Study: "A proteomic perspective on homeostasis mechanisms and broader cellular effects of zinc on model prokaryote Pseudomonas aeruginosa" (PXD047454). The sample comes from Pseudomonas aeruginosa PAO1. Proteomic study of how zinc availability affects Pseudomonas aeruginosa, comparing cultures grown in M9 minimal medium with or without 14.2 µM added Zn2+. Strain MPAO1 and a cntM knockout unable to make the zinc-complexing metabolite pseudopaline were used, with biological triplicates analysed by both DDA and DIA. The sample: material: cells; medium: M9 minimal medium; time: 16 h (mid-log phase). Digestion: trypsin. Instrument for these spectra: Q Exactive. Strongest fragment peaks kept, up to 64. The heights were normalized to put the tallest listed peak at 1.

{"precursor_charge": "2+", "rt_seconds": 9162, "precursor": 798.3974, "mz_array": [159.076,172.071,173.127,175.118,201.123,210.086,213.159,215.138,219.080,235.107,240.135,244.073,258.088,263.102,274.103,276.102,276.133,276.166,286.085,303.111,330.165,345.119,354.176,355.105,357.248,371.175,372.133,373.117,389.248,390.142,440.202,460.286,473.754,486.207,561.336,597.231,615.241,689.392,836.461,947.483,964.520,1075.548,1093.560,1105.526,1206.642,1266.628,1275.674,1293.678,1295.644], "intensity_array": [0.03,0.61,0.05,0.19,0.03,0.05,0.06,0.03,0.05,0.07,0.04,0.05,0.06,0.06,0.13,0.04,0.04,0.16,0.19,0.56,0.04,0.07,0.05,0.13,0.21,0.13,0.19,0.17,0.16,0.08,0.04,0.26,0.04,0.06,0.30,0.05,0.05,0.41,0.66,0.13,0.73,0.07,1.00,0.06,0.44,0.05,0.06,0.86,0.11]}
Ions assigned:
175.12,y1
276.17,y2
389.25,y3
460.29,y4
561.34,y5
689.39,y6
836.46,y7
964.52,y8
1093.56,y9
1206.64,y10
1293.68,y11
172.07,b2
303.11,b3
390.14,b4
947.48,y8-NH3
473.75,y8-H2O 2+
1075.55,y9-H2O
1275.67,y11-H2O
286.09,b3-NH3
372.13,b4-H2O
373.12,b4-NH3
615.24,b6-NH3
173.13,internal-SL-CO
201.12,internal-SL
215.14,internal-LT
219.08,internal-MS
258.09,internal-GMS-H2O
276.10,internal-GMS
276.13,internal-QF
330.17,internal-SLE
ID: NGMSLEQFQTALTR - firm
Modified residues: none
Intensity explained: 84%
Bond coverage: 12 of 13
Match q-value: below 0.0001
From protein: Chaperone SurA (surA, Q9I5U3)
Protein positions: 99-112
Neutral mass: 1594.780 Da